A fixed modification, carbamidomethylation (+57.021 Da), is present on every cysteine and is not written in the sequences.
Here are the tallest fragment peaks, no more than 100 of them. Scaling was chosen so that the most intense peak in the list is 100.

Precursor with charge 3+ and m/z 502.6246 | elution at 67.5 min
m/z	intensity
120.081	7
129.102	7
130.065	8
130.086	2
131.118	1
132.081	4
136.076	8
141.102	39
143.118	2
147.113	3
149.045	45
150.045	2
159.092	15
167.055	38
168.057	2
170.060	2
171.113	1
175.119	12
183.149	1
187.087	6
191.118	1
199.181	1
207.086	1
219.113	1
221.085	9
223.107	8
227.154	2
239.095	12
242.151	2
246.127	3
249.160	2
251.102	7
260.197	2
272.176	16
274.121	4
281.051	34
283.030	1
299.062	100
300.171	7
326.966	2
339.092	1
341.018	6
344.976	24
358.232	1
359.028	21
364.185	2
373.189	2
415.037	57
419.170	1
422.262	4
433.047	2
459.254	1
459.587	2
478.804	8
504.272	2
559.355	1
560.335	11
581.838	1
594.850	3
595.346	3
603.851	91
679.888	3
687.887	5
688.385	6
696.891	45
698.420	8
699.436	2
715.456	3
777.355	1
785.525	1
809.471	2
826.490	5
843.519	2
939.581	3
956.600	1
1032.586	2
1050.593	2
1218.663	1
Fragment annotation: y1 +R at 175.119 | y6 at 715.456 | y6++ at 358.232 | y7 +Q at 843.519 | y7++ at 422.262 | y8 +L at 956.600 | y8++ at 478.804 | y9++ +Y at 560.335 | y10++ +S at 603.851 | y11++ +W at 696.891 | b2 +IW at 300.171 | y7-NH3 at 826.490 | y8-NH3 at 939.581 | y10-H2O++ at 594.850 | y11-H2O++ at 687.887 | a2 at 272.176 | SYL internal at 364.185 | immonium Y at 136.076 | immonium W at 159.092 | y10-H2O++ M+1 at 595.346 | y11-H2O++ M+1 at 688.385
Proposed peptides:
* IWSYLQGTLLRR - 99%
Modifications: none
Molecular formula: C70H112N20O17
Error: +0.4 ppm
Share of listed intensity explained: 33%
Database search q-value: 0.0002
Observed mass: 1504.852 Da
Order taken from the database: G7-R11

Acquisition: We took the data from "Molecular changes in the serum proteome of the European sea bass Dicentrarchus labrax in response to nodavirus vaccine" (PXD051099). Sample origin: Dicentrarchus labrax. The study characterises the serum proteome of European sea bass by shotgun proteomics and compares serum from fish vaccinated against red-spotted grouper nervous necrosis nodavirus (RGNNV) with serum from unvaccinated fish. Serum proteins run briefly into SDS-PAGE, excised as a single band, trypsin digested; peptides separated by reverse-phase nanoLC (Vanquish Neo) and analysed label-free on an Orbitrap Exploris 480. Sample conditions: material: blood serum. The proteins had been digested by trypsin. Data acquired on Orbitrap Exploris 480.